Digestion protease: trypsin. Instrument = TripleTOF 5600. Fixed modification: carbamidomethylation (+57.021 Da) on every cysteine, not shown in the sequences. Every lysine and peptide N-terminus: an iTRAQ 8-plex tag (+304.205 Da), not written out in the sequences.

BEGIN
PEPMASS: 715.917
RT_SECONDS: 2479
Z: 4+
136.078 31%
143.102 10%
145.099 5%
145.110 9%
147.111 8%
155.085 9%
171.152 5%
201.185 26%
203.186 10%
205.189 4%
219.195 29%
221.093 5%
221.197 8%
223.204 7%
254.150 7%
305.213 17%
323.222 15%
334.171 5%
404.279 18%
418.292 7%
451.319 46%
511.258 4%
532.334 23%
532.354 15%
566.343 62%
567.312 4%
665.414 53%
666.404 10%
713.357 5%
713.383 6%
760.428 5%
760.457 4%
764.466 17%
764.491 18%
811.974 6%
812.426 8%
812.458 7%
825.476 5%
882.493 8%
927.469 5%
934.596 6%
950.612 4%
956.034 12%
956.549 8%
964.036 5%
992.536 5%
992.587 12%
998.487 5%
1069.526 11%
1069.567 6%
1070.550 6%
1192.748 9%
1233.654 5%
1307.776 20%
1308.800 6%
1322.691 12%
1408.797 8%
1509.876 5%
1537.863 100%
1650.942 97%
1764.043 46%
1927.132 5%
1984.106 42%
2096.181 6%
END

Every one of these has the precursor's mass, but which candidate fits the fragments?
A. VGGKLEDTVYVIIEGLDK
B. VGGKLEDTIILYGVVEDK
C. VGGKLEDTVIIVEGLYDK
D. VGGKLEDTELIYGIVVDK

Answer: D
Matched b and y fragment ions: 8 for A, 8 for B, 8 for C and 17 for D.

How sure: 99%
What each peak is: imm(Y) at 136.078, internal YG at 221.093, whole tag at 305.213, b1 at 404.279, y1 at 451.319, b5^2+ at 532.354, y2 at 566.343, y3 at 665.414, b9-18^2+ at 760.428, y4 at 764.491, y6 at 934.596, b4 at 950.612, y14^2+ at 956.034, b12^2+ at 964.036, b6 at 1192.748, b7 at 1307.776, a9 at 1509.876, b9 at 1537.863, b10 at 1650.942, b11 at 1764.043, b12 at 1927.132, b13 at 1984.106